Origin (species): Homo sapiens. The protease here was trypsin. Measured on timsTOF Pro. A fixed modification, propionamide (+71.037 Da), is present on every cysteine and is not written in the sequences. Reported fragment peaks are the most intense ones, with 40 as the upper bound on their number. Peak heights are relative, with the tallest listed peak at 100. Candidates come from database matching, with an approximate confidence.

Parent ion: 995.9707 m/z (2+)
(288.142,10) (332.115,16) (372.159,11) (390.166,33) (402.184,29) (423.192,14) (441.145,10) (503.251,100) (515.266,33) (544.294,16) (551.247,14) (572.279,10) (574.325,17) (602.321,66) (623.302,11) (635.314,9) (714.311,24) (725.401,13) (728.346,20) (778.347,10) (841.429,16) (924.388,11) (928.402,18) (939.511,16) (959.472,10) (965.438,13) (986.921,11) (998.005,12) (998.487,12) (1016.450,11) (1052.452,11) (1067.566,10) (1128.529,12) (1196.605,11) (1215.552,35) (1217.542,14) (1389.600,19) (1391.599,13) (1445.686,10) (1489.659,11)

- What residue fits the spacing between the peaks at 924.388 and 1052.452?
  Observed difference: 128.064. Matching residue: glutamine (Q). Residue mass: 128.059.

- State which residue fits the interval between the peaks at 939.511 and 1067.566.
  The gap comes to 128.055. The residue that fits is glutamine (Q), residue mass 128.059.

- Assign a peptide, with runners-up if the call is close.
  CLNLPLDVQEGDFQTEV
Confidence: 99%

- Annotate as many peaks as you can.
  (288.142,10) [b2] (332.115,16) [?] (372.159,11) [?] (390.166,33) [?] (402.184,29) [b3] (423.192,14) [?] (441.145,10) [?] (503.251,100) [?] (515.266,33) [b4] (544.294,16) [?] (551.247,14) [?] (572.279,10) [?] (574.325,17) [?] (602.321,66) [?] (623.302,11) [y5] (635.314,9) [?] (714.311,24) [?] (725.401,13) [b6] (728.346,20) [?] (778.347,10) [?] (841.429,16) [?] (924.388,11) [y8] (928.402,18) [?] (939.511,16) [b8] (959.472,10) [?] (965.438,13) [?] (986.921,11) [?] (998.005,12) [?] (998.487,12) [?] (1016.450,11) [?] (1052.452,11) [y9] (1067.566,10) [b9] (1128.529,12) [?] (1196.605,11) [b10] (1215.552,35) [?] (1217.542,14) [?] (1389.600,19) [?] (1391.599,13) [?] (1445.686,10) [?] (1489.659,11) [?]